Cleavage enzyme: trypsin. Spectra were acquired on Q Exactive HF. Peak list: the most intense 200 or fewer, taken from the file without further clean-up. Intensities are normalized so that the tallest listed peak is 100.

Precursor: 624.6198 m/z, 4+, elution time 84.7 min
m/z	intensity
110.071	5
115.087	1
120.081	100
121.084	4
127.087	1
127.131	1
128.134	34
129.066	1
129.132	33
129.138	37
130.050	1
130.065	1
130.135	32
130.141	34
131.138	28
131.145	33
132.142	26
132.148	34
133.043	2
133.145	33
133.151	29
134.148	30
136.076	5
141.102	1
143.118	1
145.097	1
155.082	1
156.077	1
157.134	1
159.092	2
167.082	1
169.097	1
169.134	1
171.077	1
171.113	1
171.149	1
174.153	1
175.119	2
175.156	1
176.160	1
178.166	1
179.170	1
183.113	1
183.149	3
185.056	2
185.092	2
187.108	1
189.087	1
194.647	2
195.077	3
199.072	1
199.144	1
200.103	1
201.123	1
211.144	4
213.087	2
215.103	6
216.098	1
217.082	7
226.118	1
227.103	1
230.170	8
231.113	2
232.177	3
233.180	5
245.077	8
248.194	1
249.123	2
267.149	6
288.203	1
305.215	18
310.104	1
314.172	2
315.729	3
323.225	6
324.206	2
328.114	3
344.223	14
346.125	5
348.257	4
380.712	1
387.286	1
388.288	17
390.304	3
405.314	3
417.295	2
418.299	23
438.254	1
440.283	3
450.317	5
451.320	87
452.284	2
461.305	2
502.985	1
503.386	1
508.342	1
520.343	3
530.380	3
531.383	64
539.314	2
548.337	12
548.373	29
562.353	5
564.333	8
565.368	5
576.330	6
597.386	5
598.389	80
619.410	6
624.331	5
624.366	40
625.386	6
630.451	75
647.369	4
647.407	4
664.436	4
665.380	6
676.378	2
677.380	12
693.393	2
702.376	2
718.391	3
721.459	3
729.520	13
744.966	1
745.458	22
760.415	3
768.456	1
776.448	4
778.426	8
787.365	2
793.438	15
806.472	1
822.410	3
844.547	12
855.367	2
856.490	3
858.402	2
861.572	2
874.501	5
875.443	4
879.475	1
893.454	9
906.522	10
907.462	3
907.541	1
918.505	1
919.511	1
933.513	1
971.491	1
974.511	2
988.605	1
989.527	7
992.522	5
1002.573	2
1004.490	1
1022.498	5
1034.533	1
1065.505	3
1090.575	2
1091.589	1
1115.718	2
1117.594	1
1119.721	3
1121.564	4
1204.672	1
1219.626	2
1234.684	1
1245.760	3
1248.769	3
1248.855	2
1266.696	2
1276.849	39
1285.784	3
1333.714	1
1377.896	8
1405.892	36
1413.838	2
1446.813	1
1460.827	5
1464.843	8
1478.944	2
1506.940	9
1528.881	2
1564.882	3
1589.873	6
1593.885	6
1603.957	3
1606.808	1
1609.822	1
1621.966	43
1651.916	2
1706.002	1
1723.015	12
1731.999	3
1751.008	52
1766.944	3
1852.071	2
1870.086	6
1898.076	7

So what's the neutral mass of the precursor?
2494.450 Da. Working: subtract the proton mass 1.00728 from the m/z, then multiply by 4.

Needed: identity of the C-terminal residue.
K (lysine).

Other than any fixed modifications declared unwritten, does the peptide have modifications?
Yes, it carries a TMTpro tag on the N-terminus, a TMTpro tag on K6 and a TMTpro tag on K13.

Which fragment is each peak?
451.320: y1 +K[TMTpro] | 598.389: y2 +F | 745.458: y3 +F | 874.501: y4 +E | 989.527: y5 +D | 1090.575: y6 +T | 1219.626: y7 +E | 1651.916: y8 +K[TMTpro] | 1766.944: y9 +D | 933.513: y10(2+) +V | 693.393: y12(3+) +LV | 418.299: b1 +[TMTpro]-L | 531.383: b2 +L | 630.451: b3 +V | 729.520: b4 +V | 844.547: b5 +D | 1276.849: b6 +K[TMTpro] | 1405.892: b7 +E | 1506.940: b8 +T | 1621.966: b9 +D | 1751.008: b10 +E | 1898.076: b11 +F | 856.490: y4-H2O | 744.966: b8-H2O(2+) | 1603.957: b9-H2O | 390.304: a1 | 503.386: a2 | 1248.855: a6 | 1377.896: a7 | 1478.944: a8 | 1723.015: a10 | 1870.086: a11 | 171.149: internal VV-CO | 187.108: internal VD-CO | 189.087: internal TD-CO | 199.072: internal TD-H2O | 199.144: internal VV | 215.103: internal VD | 217.082: internal TD | 245.077: internal DE | 314.172: internal VVD | 328.114: internal ETD-H2O | 346.125: internal ETD | 520.343: internal DK[TMTpro]-CO | 548.337: internal DK[TMTpro] | 562.353: internal K[TMTpro]E | 647.407: internal VDK[TMTpro] | 677.380: internal DK[TMTpro]E | 776.448: internal VDK[TMTpro]E | 778.426: internal DK[TMTpro]ET | 120.081: imm. F | 305.215: intact tag | 127.131: tag reporter | 128.134: tag reporter | 129.132: tag reporter | 129.138: tag reporter | 130.135: tag reporter | 130.141: tag reporter | 131.138: tag reporter | 131.145: tag reporter | 132.142: tag reporter | 132.148: tag reporter | 133.145: tag reporter | 133.151: tag reporter | 134.148: tag reporter | 121.084: imm. F iso1

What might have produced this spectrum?
[TMTpro]-LLVVDK[TMTpro]ETDEFFK[TMTpro]
Estimated confidence: firm, 99%

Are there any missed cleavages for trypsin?
1, on the C-terminal side of K6.

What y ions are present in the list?
y1, y2, y3, y4, y5, y6, y7, y8, y9, y10 and y12.

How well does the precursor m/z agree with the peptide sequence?
A theoretical m/z of 624.6199 puts the error at -0.1 ppm.

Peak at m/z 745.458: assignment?
mz=745.458; ion=y3; description=the last 3 residues (FFK), charge 1+